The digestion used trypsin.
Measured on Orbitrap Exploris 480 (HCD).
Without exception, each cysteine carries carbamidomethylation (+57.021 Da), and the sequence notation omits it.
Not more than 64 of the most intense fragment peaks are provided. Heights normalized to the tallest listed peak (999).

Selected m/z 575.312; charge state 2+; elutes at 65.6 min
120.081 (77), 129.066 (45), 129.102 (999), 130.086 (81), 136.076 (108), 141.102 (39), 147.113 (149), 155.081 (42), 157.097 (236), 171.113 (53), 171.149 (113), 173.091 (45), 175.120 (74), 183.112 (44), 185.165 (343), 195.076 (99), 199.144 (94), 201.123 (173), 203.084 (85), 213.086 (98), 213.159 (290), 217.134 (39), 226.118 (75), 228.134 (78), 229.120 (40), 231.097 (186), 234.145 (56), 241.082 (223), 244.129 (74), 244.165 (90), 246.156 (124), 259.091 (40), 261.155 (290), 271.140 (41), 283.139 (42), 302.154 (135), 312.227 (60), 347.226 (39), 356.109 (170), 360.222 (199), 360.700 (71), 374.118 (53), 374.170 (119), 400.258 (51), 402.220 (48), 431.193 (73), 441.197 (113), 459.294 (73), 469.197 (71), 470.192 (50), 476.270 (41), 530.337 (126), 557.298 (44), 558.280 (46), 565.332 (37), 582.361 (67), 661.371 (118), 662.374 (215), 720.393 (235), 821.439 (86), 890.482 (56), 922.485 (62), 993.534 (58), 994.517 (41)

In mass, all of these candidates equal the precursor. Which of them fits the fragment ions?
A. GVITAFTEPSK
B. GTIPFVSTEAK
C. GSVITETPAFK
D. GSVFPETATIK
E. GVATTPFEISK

GVATTPFEISK, candidate E.

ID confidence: 0.99
Ion assignments:
147.113: y1
234.145: y2
347.226: y3
476.270: y4
720.393: y6
360.700: y6++
821.439: y7
922.485: y8
993.534: y9
157.097: b2
228.134: b3
130.086: y1-NH3
402.220: y7-H2O++
129.102: a2
374.170: PFE internal
120.081: imm(F)
Likely co-fragmented peptide: EEDIMAVVNK (2+, m/z 574.29): b2 259.091, y2 261.155, y3 360.222, b3 374.118, y4 459.294, y6 661.371